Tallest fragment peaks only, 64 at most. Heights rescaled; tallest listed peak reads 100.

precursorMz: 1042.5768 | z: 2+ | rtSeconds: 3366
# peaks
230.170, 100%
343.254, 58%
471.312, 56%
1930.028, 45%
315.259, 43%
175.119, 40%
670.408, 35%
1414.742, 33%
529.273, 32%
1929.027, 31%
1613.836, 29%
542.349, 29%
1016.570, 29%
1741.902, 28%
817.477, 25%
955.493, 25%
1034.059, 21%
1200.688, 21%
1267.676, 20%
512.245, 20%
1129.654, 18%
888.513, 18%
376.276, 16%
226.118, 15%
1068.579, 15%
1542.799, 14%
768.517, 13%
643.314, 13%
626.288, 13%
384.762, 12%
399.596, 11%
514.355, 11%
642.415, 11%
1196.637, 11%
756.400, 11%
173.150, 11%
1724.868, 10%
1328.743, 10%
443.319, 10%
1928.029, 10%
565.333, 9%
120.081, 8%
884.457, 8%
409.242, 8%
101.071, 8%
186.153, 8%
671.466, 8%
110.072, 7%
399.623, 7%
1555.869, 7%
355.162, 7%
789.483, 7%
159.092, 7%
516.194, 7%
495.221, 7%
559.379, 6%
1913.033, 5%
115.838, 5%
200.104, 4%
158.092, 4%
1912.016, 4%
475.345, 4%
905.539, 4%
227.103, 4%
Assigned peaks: 175.119 -> y(1) +R; 529.273 -> y(4) +PQE; 643.314 -> y(5) +N; 756.400 -> y(6) +L; 884.457 -> y(7) +Q; 955.493 -> y(8) +A; 1068.579 -> y(9) +L; 1196.637 -> y(10) +Q; 1267.676 -> y(11) +A; 1414.742 -> y(12) +F; 1542.799 -> y(13) +Q; 1613.836 -> y(14) +A; 1741.902 -> y(15) +Q; 343.254 -> b(1) +[TMT6plex]-I; 471.312 -> b(2) +Q; 542.349 -> b(3) +A; 670.408 -> b(4) +Q; 817.477 -> b(5) +F; 888.513 -> b(6) +A; 1016.570 -> b(7) +Q; 1129.654 -> b(8) +L; 1200.688 -> b(9) +A; 1328.743 -> b(10) +Q; 1555.869 -> b(12) +LN; 158.092 -> y(1)-NH3; 512.245 -> y(4)-NH3; 626.288 -> y(5)-NH3; 1724.868 -> y(15)-NH3; 315.259 -> a(1); 443.319 -> a(2); 514.355 -> a(3); 642.415 -> a(4); 789.483 -> a(5); 1034.059 -> precursor-NH3++; 200.104 -> internal-QA; 226.118 -> internal-PQ; 355.162 -> internal-PQE; 101.071 -> Imm-Q; 120.081 -> Imm-F; 230.170 -> tag ion
Hits:
1) [TMT6plex]-IQAQFAQLAQLNPQER	99%
Modifications: a TMT 6/10/11-plex tag on the N-terminus | Calculated mass: 2083.1377 Da | Precursor mass error: +0.6 ppm | Explained intensity: 78% | Backbone bonds with an ion: 13 of 15 | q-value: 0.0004 | Precursor neutral mass: 2083.139 Da | Residues whose order the peaks leave open: P13-E15

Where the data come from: The sample material stems from Rattus norvegicus. Digestion: trypsin. Measured on Q Exactive (HCD).